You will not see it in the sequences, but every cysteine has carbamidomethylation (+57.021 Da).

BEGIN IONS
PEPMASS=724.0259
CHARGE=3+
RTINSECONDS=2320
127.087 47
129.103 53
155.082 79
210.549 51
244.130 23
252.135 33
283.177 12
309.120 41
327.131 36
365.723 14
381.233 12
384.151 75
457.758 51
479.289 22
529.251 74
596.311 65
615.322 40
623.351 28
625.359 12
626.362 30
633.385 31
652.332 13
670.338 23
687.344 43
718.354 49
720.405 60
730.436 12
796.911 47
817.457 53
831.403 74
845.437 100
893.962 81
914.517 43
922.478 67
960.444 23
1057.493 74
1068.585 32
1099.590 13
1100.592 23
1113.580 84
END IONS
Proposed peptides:
1. [Gln->pyro-Glu]-QSQGPPPRPGKPEGSPSQGGNK: very likely
Modified residues: cyclisation to pyroglutamate on the N-terminus; Precursor mass error: -0.2 ppm; Matched intensity: 69%; Precursor neutral mass: 2169.056 Da; Order taken from the database: Q1-Q3, P7-R8, P9-K11, G14-S15, P16-S17, Q18-K22
Labelled peaks: 127.087 internal GP-CO, 129.103 y1-H2O, 155.082 internal GP, 244.130 y2-NH3, 252.135 y5++, 283.177 internal PGK, 309.120 b3-H2O, 327.131 b3, 384.151 b4, 529.251 y11++, 615.322 y19+++, 633.385 internal PPRPGK, 670.338 b13++, 687.344 y7, 718.354 precursor-NH3+++, 796.911 y16++, 831.403 b8, 845.437 y17++, 893.962 y18++, 922.478 y19++, 960.444 y10, 1057.493 y11, 1113.580 b11

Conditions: Sample origin: Homo sapiens. Sample details: material: stimulated saliva; extract: LysC and trypsin digest; method: nano-LC C18 reversed phase, Q Exactive HF, top12 DDA HCD. Fragmented using HCD.